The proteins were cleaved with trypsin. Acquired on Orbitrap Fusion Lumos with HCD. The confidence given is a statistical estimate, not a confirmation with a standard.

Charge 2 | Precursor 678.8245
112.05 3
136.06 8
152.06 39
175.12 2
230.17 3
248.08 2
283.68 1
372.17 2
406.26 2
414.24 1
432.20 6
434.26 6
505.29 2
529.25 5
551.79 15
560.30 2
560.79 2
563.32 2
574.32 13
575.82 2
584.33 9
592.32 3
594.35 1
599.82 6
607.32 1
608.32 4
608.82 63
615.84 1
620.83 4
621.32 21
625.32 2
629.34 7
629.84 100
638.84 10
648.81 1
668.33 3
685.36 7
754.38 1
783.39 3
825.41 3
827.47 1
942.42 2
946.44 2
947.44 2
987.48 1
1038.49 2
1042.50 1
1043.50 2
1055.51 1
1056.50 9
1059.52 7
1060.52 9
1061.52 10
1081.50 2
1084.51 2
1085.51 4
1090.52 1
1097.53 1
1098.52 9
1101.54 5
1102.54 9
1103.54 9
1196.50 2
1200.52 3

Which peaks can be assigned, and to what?
629.84 -> precursor-H3PO4++; 574.32 -> b3-H3PO4; 685.36 -> y5; 434.26 -> b1; 432.20 -> y3; 825.41 -> y7-H3PO4; 668.33 -> y5-NH3; 505.29 -> b2; 175.12 -> y1; 406.26 -> a1; 414.24 -> b5-H3PO4++; 754.38 -> y6-H3PO4; 827.47 -> b5-H3PO4

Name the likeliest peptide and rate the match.
[TMTpro]-EAS[Phospho]PRPC[Carbamidomethyl]R - 99%